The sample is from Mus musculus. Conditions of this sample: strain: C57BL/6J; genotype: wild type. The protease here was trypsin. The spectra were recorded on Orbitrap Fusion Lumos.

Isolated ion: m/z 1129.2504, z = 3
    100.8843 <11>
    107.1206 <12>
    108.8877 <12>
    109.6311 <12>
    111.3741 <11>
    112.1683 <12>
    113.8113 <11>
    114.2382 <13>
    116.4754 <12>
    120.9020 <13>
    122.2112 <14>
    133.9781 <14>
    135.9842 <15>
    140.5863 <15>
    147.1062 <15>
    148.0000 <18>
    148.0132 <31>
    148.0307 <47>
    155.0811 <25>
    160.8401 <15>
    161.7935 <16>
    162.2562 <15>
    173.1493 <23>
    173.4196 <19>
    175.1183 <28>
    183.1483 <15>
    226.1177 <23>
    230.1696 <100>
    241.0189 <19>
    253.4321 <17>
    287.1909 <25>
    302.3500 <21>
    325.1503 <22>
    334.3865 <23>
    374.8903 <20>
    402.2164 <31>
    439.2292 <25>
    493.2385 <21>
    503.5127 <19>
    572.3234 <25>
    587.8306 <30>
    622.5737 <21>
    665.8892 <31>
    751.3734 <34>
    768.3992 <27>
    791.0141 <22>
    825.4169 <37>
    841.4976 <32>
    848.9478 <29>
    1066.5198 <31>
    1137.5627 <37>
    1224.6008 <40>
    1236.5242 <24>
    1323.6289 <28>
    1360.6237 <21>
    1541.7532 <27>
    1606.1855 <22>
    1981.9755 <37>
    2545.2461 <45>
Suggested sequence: [TMT6plex]-GLTGP[Oxidation]IGPP[Oxidation]GP[Oxidation]AGAP[Oxidation]GDK[TMT6plex]GEAGPSGPP[Oxidation]GPTGAR, probability 0.25; else [TMT6plex]-GLTGP[Oxidation]IGP[Oxidation]P[Oxidation]GPAGAP[Oxidation]GDK[TMT6plex]GEAGPSGPP[Oxidation]GPTGAR, probability 0.05; else none of these, probability 0.70
Same sequence; the site is what is uncertain.
Neutral mass: 3384.729 Da
Peak annotations, taking the likeliest candidate: 175.1183 y1, 768.3992 y8, 825.4169 y9, 1066.5198 y12, 1137.5627 y13, 1323.6289 y15, 1224.6008 y25^2+, 2545.2461 y26, 287.1909 b1, 841.4976 b7, 751.3734 y8-NH3, 1541.7532 y32-NH3^2+, 226.1177 int. AGP, 325.1503 int. GPP[Oxidation]G, 230.1696 intact tag